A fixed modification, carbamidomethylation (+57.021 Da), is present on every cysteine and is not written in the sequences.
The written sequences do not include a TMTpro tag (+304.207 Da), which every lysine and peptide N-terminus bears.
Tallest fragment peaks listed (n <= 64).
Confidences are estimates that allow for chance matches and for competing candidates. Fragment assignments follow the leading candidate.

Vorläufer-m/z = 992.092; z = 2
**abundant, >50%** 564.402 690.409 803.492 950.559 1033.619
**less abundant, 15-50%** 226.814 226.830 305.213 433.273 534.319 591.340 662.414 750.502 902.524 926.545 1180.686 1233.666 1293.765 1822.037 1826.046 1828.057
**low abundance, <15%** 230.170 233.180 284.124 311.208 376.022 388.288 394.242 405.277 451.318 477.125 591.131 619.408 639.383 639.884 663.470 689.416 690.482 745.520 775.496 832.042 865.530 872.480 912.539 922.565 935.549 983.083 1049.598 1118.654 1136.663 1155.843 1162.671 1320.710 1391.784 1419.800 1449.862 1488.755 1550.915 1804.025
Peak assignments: 564.40 [y2 +KL], 663.47 [y3 +V], 750.50 [y4 +S], 865.53 [y5 +D], 1033.62 [y7 +PA], 1180.69 [y8 +F], 1293.77 [y9 +I], 1449.86 [y11 +GV], 1550.92 [y12 +T], 433.27 [b1 +Q], 534.32 [b2 +T], 591.34 [b3 +G], 690.41 [b4 +V], 803.49 [b5 +I], 950.56 [b6 +F], 1118.65 [b8 +PA], 1233.67 [b9 +D], 1320.71 [b10 +S], 926.55 [b12²⁺ +VK], 1162.67 [y8-H2O], 405.28 [a1], 662.41 [a4], 775.50 [a5], 922.57 [a6], 983.08 [precursor-H2O²⁺], 284.12 [internal PAD], 619.41 [internal SVK], 902.52 [internal PADSVK], 305.21 [intact tag]
Candidate: QTGVIFPADSVKL
Match probability: 99%
Mods: only the fixed ones; Calculated monoisotopic mass: 1982.1698 Da; Matched intensity: 71%; Measured neutral mass: 1982.169 Da; Residues whose order the peaks leave open: P7-A8

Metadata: Digestion protease: trypsin. The spectra were recorded on Orbitrap Fusion Lumos.